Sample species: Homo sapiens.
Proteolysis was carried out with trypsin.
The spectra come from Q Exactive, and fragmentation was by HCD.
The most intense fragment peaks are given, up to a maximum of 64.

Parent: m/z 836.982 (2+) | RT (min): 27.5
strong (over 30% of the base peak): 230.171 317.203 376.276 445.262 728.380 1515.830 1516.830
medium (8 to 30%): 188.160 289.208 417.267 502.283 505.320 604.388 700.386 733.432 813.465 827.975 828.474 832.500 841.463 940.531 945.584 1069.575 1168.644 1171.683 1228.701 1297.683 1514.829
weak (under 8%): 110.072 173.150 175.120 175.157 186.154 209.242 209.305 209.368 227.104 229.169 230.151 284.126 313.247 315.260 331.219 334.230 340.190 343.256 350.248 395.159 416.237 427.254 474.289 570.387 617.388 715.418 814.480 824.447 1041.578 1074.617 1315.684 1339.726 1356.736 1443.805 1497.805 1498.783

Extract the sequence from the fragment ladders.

Charge 2+ and m/z 836.982 put the neutral mass of the precursor at 1671.949 Da.

y ladder from the C-terminus, baseline water + proton = 19.018:
y1 376.276: +357.258 = K(+229.16)
y2 505.320: +129.044 = E
y3 604.388: +99.068 = V
y4 733.432: +129.044 = E
y5 832.500: +99.068 = V
y6 945.584: +113.084 = L/I
y7 1074.617: +129.033 = E
y8 1171.683: +97.066 = P
y9 1228.701: +57.018 = G
The gap from the last y ion to the whole peptide (MH+) is 444.26, which corresponds to maybe N + T, or Q + S, after taking off the terminal +229.16; order not shown

b-ion ladder, read starting at the N-terminus, from a single proton (1.007):
b1 317.203: +316.196 = S with the terminal +229.16
b2 445.262: +128.059 = Q
b3 502.283: +57.021 = G
b5 728.380: +226.097 = maybe E + P; order not shown
b6 841.463: +113.083 = L/I
b7 940.531: +99.068 = V
b8 1069.575: +129.044 = E
b9 1168.644: +99.069 = V
b10 1297.683: +129.039 = E
Remainder from the last b ion to MH+ minus water: 357.26 = K(+229.16)

The matched sequence, [TMT6plex]-SQGPEIVEVEK[TMT6plex], has a theoretical mass of 1671.945 Da. Telling L from I takes more than these masses.

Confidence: 99%
Fragment matches: 376.276 [y1] | 505.320 [y2] | 604.388 [y3] | 733.432 [y4] | 832.500 [y5] | 945.584 [y6] | 1074.617 [y7] | 1171.683 [y8] | 1228.701 [y9] | 317.203 [b1] | 445.262 [b2] | 502.283 [b3] | 728.380 [b5] | 841.463 [b6] | 940.531 [b7] | 1069.575 [b8] | 1168.644 [b9] | 1297.683 [b10] | 715.418 [y4-H2O] | 1339.726 [y10-NH3] | 427.254 [b2-H2O] | 289.208 [a1] | 417.267 [a2] | 474.289 [a3] | 700.386 [a5] | 813.465 [a6] | 1041.578 [a8] | 827.975 [prec-H2O²⁺] | 828.474 [prec-NH3²⁺] | 227.104 [internal PE] | 284.126 [internal GPE] | 340.190 [internal PEI] | 230.171 [cleaved tag]